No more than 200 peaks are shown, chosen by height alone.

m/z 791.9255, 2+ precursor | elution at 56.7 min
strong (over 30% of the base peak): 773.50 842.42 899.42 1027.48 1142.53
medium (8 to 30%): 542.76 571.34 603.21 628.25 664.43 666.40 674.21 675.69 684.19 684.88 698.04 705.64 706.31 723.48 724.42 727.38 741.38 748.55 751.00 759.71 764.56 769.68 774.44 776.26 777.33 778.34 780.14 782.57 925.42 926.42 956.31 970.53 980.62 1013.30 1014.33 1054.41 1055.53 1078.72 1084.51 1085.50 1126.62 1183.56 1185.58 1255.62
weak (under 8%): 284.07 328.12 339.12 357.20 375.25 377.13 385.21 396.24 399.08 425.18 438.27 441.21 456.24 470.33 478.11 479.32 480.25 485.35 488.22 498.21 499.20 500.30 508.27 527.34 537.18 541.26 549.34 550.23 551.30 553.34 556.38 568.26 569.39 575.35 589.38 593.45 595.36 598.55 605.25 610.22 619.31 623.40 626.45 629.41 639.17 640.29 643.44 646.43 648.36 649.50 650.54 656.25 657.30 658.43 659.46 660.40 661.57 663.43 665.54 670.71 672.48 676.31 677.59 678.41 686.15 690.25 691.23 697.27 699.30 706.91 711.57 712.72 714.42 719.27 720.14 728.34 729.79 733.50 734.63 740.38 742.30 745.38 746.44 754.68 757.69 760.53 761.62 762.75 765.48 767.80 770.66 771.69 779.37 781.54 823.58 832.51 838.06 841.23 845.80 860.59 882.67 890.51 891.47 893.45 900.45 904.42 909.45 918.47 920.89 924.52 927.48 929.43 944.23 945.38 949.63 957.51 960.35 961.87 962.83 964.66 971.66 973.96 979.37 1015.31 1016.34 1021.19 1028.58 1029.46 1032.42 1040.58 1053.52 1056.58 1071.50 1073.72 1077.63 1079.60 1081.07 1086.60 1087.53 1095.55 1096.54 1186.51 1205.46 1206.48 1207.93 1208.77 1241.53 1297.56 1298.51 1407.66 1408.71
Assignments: 328.12 (b3) | 357.20 (y3-H2O) | 375.25 (y3) | 488.22 (y4) | 556.38 (b5) | 595.36 (b6-H2O) | 603.21 (y5) | 628.25 (y13^2) | 666.40 (b7-H2O) | 674.21 (y6) | 684.88 (y14^2) | 727.38 (y7-H2O) | 741.38 (b8) | 742.30 (b8+i) | 745.38 (y7) | 842.42 (y8) | 891.47 (b10-H2O) | 899.42 (y9) | 900.45 (y9+i) | 909.45 (b10) | 970.53 (y10) | 971.66 (y10+i) | 980.62 (b11) | 1027.48 (y11) | 1028.58 (y11+i) | 1095.55 (b12) | 1142.53 (y12) | 1255.62 (y13) | 1408.71 (b15)
Candidate sequences:
1. TIIIDGAGPAADIEAR 0.99
PTMs: none; Chemical formula: C68H115N19O24; Theoretical neutral mass: 1581.8362 Da; Mass error: +0.1 ppm; Explained intensity: 29%

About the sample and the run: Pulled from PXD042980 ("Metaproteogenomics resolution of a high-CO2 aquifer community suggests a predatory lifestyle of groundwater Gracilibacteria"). Sample conditions: organism: groundwater microbial community; material: filtered groundwater biomass; setting: high-CO2 cold-water geyser groundwater; extract: SDS protein extract, in-gel tryptic digest. Protein digestion was performed with trypsin. MS instrument: LTQ Orbitrap Elite | fragmentation: CID. Fragment masses are of low resolution, good to about 0.5 m/z.